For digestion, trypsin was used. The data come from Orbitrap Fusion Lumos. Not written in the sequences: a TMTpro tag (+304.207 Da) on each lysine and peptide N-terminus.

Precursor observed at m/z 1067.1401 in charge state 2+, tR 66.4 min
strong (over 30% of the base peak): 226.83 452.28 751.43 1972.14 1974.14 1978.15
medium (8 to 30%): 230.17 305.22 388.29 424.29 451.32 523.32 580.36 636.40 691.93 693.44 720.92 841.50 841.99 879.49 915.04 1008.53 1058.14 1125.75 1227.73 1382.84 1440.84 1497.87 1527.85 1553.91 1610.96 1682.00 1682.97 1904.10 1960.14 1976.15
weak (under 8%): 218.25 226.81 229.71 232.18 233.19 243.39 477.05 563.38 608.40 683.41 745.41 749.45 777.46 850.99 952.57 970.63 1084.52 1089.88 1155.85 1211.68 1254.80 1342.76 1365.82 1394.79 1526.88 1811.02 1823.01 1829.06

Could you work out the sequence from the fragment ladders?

In neutral form, the 2+ precursor at m/z 1067.1401 has a mass of 2132.266 Da.

y series, C-terminal end first, starting from the mass of water plus a proton (19.018):
y1 451.32: +432.30 = K(+304.21)
y2 580.36: +129.04 = E
y3 693.44: +113.08 = L/I
y4 1125.75: +432.31 = K(+304.21)
y5 1254.80: +129.05 = E
y6 1382.84: +128.04 = Q
y7 1497.87: +115.03 = D
y8 1610.96: +113.09 = L/I
y9 1682.00: +71.04 = A
What is left from the last y ion to MH+: 451.27 = F with the terminal +304.21

The b ladder begins at 1.007 (a proton) and is read from the N-terminus:
b1 452.28: +451.27 = F with the terminal +304.21
b2 523.32: +71.04 = A
b3 636.40: +113.08 = L/I
b4 751.43: +115.03 = D
b5 879.49: +128.06 = Q
b6 1008.53: +129.04 = E
b7 1440.84: +432.31 = K(+304.21)
b8 1553.91: +113.07 = L/I
b9 1682.97: +129.06 = E
End of the b ladder to MH+ - H2O: 432.29 = K(+304.21)

Match: FAIDQEKLEK, calculated mass 2132.266 Da. Telling L from I takes more than these masses.

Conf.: confident, 99%
Fragment annotation:
305.22,cleaved tag
424.29,a1
451.32,y1
452.28,b1
523.32,b2
580.36,y2
608.40,a3
636.40,b3
683.41,y6-NH3^2+
691.93,y6^2+
693.44,y3
720.92,b7^2+
749.45,y7^2+
751.43,b4
777.46,b8^2+
841.50,y9^2+
841.99,b9^2+
879.49,b5
1008.53,b6
1058.14,p-H2O^2+
1125.75,y4
1254.80,y5
1365.82,y6-NH3
1382.84,y6
1440.84,b7
1497.87,y7
1553.91,b8
1610.96,y8
1682.00,y9
1682.97,b9